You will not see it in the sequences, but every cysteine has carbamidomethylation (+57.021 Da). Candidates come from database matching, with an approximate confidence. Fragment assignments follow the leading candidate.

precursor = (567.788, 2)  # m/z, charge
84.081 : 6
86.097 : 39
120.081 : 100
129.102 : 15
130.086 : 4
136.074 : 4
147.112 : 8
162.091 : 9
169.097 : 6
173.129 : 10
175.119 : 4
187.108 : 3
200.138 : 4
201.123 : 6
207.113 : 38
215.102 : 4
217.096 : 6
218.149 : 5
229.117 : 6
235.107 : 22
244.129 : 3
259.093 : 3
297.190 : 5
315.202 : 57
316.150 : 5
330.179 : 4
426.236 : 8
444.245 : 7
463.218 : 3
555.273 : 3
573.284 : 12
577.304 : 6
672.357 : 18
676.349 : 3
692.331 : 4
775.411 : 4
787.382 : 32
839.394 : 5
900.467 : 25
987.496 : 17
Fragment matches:
| m/z | ion |
|---|---|
| 147.112 | y1 |
| 218.149 | y2 |
| 315.202 | y3 |
| 444.245 | y4 |
| 573.284 | y5 |
| 672.357 | y6 |
| 787.382 | y7 |
| 900.467 | y8 |
| 987.496 | y9 |
| 235.107 | b2 |
| 463.218 | b4 |
| 129.102 | y1-18 |
| 130.086 | y1-17 |
| 200.138 | y2-18 |
| 201.123 | y2-17 |
| 297.190 | y3-18 |
| 426.236 | y4-18 |
| 555.273 | y5-18 |
| 217.096 | b2-18 |
| 330.179 | b3-18 |
| 207.113 | a2 |
| 169.097 | int. PA |
| 187.108 | int. DV-28 |
| 215.102 | int. DV |
| 229.117 | int. LD |
| 259.093 | int. EE |
| 316.150 | int. SLD |
| 84.081 | immonium K-17 |
| 86.097 | immonium L/I |
| 120.081 | immonium F |
Top hit: FSLDVEEPAK
How sure: secure
Modifications: none; Calculated mass: 1133.5605 Da; Intensity explained: 90%; Backbone bonds with an ion: 9 of 9; Source protein: Nephrocystin 3-like N-terminal domain-containing protein (ASPBRDRAFT_162737, A0A1L9U5M6); Residues: 1964-1973; Neutral mass: 1133.561 Da

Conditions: Source organism: Aspergillus brasiliensis CBS 101740. The sample: strain: CBS 101740; material: conidia; treatment: pulsed light; dose: 1.24 J/cm2. Cleavage enzyme: trypsin. Instrument of acquisition: Q Exactive HF.